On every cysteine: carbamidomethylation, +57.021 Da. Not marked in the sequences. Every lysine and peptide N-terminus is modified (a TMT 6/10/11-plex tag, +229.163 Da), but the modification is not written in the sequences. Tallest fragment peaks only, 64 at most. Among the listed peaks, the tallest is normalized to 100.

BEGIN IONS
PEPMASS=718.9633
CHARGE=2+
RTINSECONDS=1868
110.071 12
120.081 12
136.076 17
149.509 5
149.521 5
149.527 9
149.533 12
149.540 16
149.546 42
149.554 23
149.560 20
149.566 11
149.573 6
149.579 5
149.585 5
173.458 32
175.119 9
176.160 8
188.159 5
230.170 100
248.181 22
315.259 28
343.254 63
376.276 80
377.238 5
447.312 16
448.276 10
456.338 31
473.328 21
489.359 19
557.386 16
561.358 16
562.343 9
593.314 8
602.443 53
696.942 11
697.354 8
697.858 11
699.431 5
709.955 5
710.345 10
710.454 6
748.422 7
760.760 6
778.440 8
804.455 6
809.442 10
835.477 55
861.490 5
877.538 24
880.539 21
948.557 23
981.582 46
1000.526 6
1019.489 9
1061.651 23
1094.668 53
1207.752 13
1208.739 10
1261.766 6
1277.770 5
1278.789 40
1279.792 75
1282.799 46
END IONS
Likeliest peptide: IITYDLIK
ID confidence: firm, 98%
Molecular formula: C63[13C]8H119N11[15N]2O17
Error: +4.5 ppm
Bonds covered: 6 of 7
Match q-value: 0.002
Protein: Long-chain fatty acid transport protein 2 (SLC27A2, O14975)
Residues: 391-398
Species: Homo sapiens
Neutral mass: 1435.912 Da
Order taken from the database: Y4-D5
Peak assignments: 136.076 imm. Y | 230.170 tag ion | 315.259 a1 | 343.254 b1 | 376.276 y1 | 456.338 b2 | 489.359 y2 | 557.386 b3 | 602.443 y3 | 709.955 p-H2O++ | 710.454 p-H2O++ 13C | 835.477 b5 | 880.539 y5 | 948.557 b6 | 981.582 y6 | 1061.651 b7 | 1094.668 y7

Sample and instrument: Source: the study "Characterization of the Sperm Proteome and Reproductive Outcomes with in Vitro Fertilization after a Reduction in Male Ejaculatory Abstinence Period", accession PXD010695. The sample analysed here came from Homo sapiens. Conditions of this sample: material: sperm from semen; clinical group: normal. Digestion protease: trypsin. The peptide ions were fragmented by HCD; the mass spectrometer was Orbitrap Fusion.